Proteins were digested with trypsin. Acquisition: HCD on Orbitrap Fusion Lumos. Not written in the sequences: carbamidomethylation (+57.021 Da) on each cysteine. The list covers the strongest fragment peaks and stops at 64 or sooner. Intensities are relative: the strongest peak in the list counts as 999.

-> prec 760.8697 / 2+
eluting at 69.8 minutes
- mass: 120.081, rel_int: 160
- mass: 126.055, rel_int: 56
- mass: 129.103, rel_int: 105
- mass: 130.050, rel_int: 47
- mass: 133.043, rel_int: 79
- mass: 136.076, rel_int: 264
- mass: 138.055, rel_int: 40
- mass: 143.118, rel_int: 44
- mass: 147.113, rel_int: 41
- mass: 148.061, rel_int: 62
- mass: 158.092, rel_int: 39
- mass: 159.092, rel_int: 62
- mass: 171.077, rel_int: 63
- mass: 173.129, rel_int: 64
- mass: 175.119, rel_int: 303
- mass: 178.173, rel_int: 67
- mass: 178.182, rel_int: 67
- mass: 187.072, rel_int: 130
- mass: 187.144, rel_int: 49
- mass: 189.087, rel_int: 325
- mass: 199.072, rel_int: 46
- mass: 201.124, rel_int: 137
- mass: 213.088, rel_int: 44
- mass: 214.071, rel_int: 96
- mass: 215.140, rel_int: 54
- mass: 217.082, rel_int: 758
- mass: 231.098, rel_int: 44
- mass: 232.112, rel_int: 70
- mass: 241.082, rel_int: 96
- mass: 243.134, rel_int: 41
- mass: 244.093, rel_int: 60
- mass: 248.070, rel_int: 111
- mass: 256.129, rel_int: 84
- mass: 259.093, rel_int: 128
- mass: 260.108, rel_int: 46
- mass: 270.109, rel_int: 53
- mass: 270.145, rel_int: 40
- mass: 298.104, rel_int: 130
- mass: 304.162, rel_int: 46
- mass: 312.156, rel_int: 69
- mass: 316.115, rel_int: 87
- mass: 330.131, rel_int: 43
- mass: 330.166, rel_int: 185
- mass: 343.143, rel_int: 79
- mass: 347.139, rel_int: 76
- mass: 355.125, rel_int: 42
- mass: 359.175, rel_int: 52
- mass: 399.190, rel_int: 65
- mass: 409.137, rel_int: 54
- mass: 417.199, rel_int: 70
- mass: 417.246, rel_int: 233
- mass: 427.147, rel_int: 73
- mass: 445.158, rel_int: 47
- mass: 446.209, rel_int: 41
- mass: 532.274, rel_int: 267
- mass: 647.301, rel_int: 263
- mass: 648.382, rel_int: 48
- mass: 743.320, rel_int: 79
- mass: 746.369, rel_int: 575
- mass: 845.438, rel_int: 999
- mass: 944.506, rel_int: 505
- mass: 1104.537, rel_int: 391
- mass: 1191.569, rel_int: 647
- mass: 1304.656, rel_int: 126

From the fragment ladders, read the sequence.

Precursor record: m/z 760.8697 | charge 2+ | neutral mass 1519.725 Da.

y ions in order from the C-terminus, measured from water plus a proton (19.018):
y1 175.119: +156.101 = R
y2 304.162: +129.043 = E
y3 417.246: +113.084 = L/I
y4 532.274: +115.028 = D
y5 647.301: +115.027 = D
y6 746.369: +99.068 = V
y7 845.438: +99.069 = V
y8 944.506: +99.068 = V
y9 1104.537: +160.031 = C(+57.02)
y10 1191.569: +87.032 = S
y11 1304.656: +113.087 = L/I
From the last y ion to the whole peptide (MH+): 216.08 = possibly D + T, or E + S

For the b series, read from the N-terminus and start from a proton (1.007):
b2 217.082: +216.075 = possibly D + T, or E + S
b3 330.166: +113.084 = L/I
b4 417.199: +87.033 = S

That gives <216.075>LSCVVVDDLER; these steps do not settle the rest. L stands for leucine or isoleucine, which have the same mass.

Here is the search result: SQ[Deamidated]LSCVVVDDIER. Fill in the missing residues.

- SQ[Deamidated]: calculated 216.075, observed 216.075
Calculated mass 1519.719 Da; observed 1519.725 Da.

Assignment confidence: near certain
Fragment annotation:
845.438,y(7)
217.082,b(2)
1191.569,y(10)
746.369,y(6)
944.506,y(8)
1104.537,y(9)
189.087,a(2)
175.119,y(1)
532.274,y(4)
647.301,y(5)
417.246,y(3)
330.166,b(3)
201.124,LS internal
1304.656,y(11)
248.070,SC internal
133.043,immonium C(cam)
347.139,SCV internal
232.112,CV-CO internal
417.199,b(4)
312.156,b(3)-H2O
399.190,b(4)-H2O
173.129,LS-CO internal
215.140,Q[Deamidated]L-CO internal
359.175,CVV internal
260.108,CV internal
199.072,b(2)-H2O
304.162,y(2)
330.131,VDD internal
446.209,SCVV internal
243.134,Q[Deamidated]L internal
158.092,y(1)-NH3